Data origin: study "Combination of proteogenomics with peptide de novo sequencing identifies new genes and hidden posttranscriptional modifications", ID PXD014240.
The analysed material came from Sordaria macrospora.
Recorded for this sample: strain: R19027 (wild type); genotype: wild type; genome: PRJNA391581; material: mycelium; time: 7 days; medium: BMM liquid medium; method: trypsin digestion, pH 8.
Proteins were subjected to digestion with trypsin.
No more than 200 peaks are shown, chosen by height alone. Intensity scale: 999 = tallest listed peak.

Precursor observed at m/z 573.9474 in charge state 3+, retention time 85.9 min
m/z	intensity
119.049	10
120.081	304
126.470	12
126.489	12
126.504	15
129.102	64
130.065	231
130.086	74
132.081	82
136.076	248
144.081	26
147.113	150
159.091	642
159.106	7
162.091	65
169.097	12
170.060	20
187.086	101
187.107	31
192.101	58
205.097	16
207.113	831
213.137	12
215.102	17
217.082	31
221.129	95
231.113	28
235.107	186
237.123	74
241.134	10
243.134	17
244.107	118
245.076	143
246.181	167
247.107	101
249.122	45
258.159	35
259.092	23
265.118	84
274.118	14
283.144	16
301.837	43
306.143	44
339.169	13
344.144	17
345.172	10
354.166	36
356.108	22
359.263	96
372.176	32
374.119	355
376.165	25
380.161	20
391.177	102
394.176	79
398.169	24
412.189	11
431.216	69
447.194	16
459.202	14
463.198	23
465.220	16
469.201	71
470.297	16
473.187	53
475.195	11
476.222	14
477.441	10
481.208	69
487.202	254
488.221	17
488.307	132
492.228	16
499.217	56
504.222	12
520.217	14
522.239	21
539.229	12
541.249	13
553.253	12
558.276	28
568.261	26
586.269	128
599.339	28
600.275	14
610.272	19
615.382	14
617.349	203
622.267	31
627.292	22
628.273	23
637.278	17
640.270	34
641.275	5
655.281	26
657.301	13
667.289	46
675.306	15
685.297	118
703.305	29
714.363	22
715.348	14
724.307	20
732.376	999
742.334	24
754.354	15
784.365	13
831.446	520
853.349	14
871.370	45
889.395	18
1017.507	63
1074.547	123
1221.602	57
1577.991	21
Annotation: y1 +K (147.113), y2 +V (246.181), y3 +L (359.263), y4 +E (488.307), y5 +E (617.349), y6 +D (732.376), y7 +V (831.446), y9 +GW (1074.547), y10 +F (1221.602), b2 +SF (235.107), b3 +Y (398.169), b4 +T (499.217), b6 +FG (703.305), b7 +W (889.395), y1-H2O (129.102), y1-NH3 (130.086), y4-H2O (470.297), y5-H2O (599.339), y6-H2O (714.363), y6-NH3 (715.348), b3-H2O (380.161), b4-H2O (481.208), b5-H2O (628.273), b6-H2O (685.297), b7-H2O (871.370), a2 (207.113), precursor-NH3+++ (568.261), int(VD-CO) (187.107), int(FG) (205.097), int(VD) (215.102), int(DE-CO) (217.082), int(TF-CO) (221.129), int(TF-H2O) (231.113), int(YT-CO) (237.123), int(EL) (243.134), int(GW) (244.107), int(DE) (245.076), int(YT-H2O) (247.107), int(TF) (249.122), int(EE) (259.092), int(YT) (265.118), int(TFG) (306.143), int(VDE) (344.144), int(EEL-H2O) (354.166), int(DEE-H2O) (356.108), int(EEL) (372.176), int(DEE) (374.119), int(FGW) (391.177), int(FYT-H2O) (394.176), int(FYT) (412.189), int(VDEE) (473.187), int(DEEL) (487.202), imm F (120.081), imm Y (136.076), imm W (159.091)
Best hit: SFYTFGWVDEELVK - 0.99
Modifications: none; Error: +0.7 ppm; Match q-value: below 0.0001; Protein match: Peptidase A1 domain-containing protein (SMACR_07843, A0A8S8ZLD4); Measured neutral mass: 1718.820 Da; Stretches of unproven order: S1-F2